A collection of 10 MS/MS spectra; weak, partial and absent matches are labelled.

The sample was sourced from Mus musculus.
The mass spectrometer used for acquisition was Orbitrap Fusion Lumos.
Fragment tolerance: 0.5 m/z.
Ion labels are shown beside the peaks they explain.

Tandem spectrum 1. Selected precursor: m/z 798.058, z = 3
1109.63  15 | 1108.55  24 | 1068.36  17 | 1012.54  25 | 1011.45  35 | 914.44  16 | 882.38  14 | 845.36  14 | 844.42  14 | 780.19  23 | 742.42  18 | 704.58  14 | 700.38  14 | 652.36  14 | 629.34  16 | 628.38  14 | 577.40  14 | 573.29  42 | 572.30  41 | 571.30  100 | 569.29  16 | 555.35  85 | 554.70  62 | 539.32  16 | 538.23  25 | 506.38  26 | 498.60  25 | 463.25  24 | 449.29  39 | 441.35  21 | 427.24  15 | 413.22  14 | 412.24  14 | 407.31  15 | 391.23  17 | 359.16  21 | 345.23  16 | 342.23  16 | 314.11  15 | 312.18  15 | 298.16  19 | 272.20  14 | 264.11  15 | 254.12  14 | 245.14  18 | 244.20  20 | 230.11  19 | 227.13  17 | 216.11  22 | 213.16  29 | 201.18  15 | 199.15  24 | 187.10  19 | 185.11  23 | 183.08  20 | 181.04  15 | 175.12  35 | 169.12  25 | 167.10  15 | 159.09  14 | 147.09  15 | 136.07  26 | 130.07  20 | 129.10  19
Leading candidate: not identified

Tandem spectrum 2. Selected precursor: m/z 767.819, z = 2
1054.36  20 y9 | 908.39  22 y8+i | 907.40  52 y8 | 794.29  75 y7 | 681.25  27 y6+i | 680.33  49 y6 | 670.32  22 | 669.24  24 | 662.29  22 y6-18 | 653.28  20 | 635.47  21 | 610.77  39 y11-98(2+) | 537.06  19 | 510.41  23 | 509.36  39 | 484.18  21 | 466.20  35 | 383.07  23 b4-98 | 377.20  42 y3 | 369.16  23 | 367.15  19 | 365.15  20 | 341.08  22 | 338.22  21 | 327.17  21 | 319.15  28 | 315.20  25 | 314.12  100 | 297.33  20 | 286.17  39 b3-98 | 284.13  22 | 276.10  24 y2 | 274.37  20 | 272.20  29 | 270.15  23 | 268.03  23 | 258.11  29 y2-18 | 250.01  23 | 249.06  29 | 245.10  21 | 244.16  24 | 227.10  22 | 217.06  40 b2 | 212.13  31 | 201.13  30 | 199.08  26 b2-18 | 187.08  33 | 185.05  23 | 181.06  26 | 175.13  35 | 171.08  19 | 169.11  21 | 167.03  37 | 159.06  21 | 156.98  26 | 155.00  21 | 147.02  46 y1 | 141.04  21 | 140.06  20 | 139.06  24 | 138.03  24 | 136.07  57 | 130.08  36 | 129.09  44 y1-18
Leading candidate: ESS[Phospho]PFINSTDTEK (secure, 98%)
Elemental formula: C61H96N15O29P
Theoretical neutral mass: 1533.6236 Da
Backbone bonds with an ion: 8 of 12
Protein: Solute carrier family 12 member 5 (Slc12a5, Q91V14)
Position in protein: 47-59
Protein's organism: Mus musculus

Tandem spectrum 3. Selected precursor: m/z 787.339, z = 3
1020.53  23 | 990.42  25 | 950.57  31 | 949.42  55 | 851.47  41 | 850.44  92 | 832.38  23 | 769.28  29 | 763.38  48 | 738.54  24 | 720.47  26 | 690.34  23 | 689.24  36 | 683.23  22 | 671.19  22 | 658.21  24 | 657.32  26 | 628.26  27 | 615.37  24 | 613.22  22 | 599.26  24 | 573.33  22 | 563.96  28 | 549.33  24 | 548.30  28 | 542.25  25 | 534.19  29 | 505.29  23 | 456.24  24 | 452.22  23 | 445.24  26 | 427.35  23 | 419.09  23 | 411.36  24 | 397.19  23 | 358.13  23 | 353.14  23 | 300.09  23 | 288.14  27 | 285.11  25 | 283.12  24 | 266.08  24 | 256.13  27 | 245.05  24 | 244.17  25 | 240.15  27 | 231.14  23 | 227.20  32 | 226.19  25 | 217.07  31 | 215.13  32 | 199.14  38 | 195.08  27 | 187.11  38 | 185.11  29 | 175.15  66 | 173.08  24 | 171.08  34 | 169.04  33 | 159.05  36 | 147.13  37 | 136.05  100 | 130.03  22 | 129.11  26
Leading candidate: no peptide assigned

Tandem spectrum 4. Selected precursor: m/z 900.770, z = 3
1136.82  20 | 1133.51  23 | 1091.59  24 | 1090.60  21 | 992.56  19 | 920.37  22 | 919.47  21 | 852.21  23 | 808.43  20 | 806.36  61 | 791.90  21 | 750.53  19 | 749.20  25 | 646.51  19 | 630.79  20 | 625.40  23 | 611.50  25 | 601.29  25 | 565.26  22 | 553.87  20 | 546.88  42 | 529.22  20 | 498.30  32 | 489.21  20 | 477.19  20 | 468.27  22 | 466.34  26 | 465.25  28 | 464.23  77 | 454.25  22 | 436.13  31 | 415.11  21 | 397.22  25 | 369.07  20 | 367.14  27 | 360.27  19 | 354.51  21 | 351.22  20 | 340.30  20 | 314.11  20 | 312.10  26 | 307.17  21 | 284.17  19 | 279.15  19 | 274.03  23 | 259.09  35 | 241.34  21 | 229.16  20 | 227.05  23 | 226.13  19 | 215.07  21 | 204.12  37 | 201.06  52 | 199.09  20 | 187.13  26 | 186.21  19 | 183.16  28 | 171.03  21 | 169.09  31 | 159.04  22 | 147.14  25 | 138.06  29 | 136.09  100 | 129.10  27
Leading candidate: unknown

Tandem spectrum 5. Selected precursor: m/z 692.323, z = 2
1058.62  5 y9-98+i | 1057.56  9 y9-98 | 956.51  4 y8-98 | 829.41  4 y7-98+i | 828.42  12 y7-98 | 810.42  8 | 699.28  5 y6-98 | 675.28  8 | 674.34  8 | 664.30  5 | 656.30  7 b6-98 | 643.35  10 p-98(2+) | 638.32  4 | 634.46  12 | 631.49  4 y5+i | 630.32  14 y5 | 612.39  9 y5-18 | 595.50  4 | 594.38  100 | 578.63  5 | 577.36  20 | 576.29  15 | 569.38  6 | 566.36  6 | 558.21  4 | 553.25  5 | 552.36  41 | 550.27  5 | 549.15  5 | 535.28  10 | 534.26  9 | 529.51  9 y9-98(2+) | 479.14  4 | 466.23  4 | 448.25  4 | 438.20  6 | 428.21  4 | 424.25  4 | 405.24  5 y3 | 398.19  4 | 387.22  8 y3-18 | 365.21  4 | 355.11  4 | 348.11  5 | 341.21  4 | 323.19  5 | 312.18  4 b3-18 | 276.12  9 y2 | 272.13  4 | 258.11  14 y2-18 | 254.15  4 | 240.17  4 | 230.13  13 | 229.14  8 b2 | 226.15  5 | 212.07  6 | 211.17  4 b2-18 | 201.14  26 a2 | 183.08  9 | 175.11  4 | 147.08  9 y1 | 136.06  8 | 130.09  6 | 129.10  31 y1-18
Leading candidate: EVTKES[Phospho]PKEEK (secure, 98%)
Elemental formula: C55H95N14O25P
Theoretical neutral mass: 1382.6330 Da
Backbone bonds with an ion: 5 of 10
Protein: Neurofilament medium polypeptide (Nefm, P08553)
Position in protein: 640-650
Protein's organism: Mus musculus

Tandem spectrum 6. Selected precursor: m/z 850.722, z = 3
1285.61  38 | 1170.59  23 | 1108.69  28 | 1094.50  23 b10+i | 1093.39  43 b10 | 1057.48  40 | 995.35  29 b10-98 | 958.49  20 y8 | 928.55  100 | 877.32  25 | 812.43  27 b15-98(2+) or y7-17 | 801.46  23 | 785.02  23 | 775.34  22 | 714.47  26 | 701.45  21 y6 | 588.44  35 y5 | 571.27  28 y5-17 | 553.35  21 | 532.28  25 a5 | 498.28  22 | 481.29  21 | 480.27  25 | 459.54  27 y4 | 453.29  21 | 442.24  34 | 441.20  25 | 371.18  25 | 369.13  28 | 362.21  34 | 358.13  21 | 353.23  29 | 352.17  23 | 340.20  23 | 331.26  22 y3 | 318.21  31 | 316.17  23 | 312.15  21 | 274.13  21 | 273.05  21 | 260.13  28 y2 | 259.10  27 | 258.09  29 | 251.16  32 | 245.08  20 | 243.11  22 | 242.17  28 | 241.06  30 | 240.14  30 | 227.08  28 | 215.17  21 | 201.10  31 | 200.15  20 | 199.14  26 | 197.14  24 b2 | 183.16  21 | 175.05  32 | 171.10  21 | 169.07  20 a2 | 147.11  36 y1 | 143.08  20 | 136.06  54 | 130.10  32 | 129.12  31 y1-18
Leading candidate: VPS[Phospho]PVSSEDDLQEEEQLEQAIK (uncertain, 40%); else VPSPVS[Phospho]SEDDLQEEEQLEQAIK (outside chance, 30%); else VPSPVSS[Phospho]EDDLQEEEQLEQAIK (outside chance, 30%)
Too few site-determining ions to place the modification firmly.
Protein: Secretogranin-2 (Scg2, Q03517)
Position in protein: 527-548
Protein's organism: Mus musculus

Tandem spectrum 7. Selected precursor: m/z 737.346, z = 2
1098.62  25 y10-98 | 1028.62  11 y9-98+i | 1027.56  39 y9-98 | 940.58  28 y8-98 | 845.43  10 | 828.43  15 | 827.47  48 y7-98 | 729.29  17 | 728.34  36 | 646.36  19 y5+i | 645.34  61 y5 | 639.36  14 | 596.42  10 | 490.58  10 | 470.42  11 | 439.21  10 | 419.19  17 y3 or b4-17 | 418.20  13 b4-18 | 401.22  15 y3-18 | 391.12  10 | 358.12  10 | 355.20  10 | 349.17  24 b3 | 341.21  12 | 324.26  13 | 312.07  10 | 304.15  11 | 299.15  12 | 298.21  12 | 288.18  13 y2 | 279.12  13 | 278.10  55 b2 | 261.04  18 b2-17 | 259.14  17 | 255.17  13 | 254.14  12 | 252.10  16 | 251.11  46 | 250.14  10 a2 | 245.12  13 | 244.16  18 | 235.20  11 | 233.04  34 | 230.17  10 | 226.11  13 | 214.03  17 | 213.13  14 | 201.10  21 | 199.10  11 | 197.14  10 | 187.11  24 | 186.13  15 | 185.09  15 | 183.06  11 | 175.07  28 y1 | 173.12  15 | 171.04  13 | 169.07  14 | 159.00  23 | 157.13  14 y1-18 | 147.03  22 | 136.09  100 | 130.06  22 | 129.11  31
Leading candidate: YNASLVT[Phospho]PEMLR (secure, 99%)
Elemental formula: C61H101N16O22PS
Theoretical neutral mass: 1472.6735 Da
Backbone bonds with an ion: 5 of 11
Protein: Copper-transporting ATPase 1 (Atp7a, Q64430)
Position in protein: 321-332
Protein's organism: Mus musculus

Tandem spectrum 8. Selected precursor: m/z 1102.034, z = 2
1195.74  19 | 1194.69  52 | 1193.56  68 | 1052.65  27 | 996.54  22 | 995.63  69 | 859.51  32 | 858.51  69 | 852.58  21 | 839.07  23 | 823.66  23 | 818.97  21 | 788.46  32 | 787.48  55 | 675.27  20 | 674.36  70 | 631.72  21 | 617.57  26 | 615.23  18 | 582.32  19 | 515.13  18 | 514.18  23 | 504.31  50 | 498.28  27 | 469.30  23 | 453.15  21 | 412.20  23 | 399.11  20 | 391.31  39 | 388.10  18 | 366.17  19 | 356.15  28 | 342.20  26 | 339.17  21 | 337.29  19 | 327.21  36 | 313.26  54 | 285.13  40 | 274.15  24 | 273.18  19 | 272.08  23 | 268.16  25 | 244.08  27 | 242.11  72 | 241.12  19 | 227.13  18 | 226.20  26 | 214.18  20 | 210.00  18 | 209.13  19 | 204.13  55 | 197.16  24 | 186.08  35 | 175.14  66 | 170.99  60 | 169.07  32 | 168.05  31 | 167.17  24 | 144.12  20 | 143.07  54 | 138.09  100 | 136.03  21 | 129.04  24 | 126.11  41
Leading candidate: no peptide assigned

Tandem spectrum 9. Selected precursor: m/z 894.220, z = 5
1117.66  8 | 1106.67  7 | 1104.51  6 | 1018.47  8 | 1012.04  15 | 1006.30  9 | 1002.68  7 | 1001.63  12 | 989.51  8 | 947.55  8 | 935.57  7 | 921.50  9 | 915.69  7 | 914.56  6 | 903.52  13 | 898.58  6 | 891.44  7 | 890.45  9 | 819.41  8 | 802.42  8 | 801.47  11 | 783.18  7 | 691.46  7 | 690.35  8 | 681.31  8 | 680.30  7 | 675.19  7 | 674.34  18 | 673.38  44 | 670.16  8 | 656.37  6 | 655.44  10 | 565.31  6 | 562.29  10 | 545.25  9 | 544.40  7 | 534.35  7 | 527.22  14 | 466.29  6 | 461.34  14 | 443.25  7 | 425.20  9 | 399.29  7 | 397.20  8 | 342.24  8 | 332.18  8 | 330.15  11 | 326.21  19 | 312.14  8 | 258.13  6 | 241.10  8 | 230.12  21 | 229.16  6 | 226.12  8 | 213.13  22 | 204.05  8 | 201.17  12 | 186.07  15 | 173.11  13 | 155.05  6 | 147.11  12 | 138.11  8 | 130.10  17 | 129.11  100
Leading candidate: none found

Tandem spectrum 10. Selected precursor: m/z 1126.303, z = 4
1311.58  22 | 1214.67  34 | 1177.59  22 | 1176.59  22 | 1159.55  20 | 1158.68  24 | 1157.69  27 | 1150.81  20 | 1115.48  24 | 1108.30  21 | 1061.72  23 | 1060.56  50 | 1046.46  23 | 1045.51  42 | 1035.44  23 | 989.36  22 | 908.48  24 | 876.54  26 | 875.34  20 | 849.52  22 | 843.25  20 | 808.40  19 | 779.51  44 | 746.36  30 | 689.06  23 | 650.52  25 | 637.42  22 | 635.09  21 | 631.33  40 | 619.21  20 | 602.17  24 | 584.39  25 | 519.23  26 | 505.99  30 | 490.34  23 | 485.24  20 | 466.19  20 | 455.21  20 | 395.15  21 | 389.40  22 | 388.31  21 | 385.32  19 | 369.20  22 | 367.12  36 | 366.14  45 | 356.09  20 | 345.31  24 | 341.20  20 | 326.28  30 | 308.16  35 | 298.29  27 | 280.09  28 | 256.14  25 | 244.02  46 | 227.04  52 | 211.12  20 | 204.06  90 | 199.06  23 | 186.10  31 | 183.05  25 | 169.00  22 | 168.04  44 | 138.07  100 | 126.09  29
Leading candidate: unidentified